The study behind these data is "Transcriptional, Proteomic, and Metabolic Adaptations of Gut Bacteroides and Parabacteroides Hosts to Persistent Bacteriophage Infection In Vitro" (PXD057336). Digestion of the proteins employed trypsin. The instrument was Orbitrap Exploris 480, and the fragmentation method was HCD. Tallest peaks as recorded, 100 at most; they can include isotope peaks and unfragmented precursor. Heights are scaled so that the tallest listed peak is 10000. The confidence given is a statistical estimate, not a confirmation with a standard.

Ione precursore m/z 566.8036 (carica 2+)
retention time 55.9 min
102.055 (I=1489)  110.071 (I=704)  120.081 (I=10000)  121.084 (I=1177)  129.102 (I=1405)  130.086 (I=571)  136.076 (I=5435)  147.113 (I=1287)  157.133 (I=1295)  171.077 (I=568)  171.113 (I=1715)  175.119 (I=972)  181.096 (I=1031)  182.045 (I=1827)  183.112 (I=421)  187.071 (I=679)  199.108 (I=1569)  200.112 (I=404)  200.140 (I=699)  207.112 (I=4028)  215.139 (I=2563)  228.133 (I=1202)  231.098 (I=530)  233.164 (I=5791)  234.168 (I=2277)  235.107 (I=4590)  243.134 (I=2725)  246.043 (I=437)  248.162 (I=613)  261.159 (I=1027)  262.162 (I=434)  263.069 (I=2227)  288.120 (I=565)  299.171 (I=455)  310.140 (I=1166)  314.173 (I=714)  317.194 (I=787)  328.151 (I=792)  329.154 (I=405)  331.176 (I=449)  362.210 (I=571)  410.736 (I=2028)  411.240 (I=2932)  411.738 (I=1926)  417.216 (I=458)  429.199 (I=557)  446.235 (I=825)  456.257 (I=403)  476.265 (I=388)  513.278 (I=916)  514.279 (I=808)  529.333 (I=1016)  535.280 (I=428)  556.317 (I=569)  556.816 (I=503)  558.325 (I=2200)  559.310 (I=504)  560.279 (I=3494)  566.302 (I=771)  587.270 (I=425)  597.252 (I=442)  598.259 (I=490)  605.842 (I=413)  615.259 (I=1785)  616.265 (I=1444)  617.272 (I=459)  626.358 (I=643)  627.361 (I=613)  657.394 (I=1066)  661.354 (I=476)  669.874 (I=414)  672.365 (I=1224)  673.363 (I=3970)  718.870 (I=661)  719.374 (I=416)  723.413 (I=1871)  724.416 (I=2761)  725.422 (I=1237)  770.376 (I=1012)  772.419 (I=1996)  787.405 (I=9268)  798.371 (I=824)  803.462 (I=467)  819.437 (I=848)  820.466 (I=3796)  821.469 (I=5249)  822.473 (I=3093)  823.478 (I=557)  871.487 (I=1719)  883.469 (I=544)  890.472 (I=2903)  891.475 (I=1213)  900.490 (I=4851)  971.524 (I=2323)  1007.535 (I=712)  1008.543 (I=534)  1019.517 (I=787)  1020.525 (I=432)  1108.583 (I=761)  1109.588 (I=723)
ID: LEAFNPAGSVK (very strong)
PTMs: none
Share of listed intensity explained: 21%
Observed mass: 1131.593 Da
Order taken from the database: P6-V10
Annotated peaks: 147.113 [y1], 558.325 [y6], 672.365 [y7], 819.437 [y8], 890.472 [y9], 1019.517 [y10], 243.134 [b2], 314.173 [b3], 129.102 [y1-H2O], 130.086 [y1-NH3], 215.139 [a2], 102.055 [imm(E)], 120.081 [imm(F)], 121.084 [imm(F) isotope], 891.475 [y9 isotope], 1020.525 [y10 isotope]
Probable co-eluting peptide: YAINLNEAAR, 2+, precursor 567.80. Ions: 175.119 [y1], 235.107 [b2], 317.194 [y3], 446.235 [y4], 560.279 [y5], 673.363 [y6], 787.405 [y7], 900.490 [y8], 971.524 [y9]